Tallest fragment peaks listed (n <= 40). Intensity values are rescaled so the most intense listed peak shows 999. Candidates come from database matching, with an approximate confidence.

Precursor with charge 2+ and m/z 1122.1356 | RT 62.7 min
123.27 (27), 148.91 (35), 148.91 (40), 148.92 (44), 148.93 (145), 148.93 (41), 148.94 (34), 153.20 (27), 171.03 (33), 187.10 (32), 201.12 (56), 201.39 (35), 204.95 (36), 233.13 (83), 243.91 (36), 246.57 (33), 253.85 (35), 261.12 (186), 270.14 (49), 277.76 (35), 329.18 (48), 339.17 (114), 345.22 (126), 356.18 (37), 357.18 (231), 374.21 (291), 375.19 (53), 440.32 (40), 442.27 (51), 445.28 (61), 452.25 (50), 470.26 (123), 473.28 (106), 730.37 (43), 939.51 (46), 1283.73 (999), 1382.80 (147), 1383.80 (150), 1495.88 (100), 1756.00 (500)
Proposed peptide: LSSSIPYLVPTASILLQDIGR (confidence 0.90)
Calculated monoisotopic mass: 2242.2573 Da; Matched intensity: 74%; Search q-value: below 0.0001; Measured neutral mass: 2242.257 Da
Peak assignments:
b2 201.12
int PY-CO 233.13
int PY 261.12
b3-H2O 270.14
y3 345.22
b4-H2O 357.18
int IPY 374.21
b4 375.19
b5-H2O 470.26
int PYLV 473.28
b7-H2O 730.37
y12 1283.73
y13 1382.80
y13 isotope 1383.80
y14 1495.88
y16 1756.00

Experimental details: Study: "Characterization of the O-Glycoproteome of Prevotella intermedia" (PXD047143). Species sampled: Prevotella intermedia ATCC 25611 = DSM 20706. Sample conditions: strain: ATCC 25611. Peptides were produced with trypsin as the protease. The spectra were recorded on Orbitrap Fusion Lumos.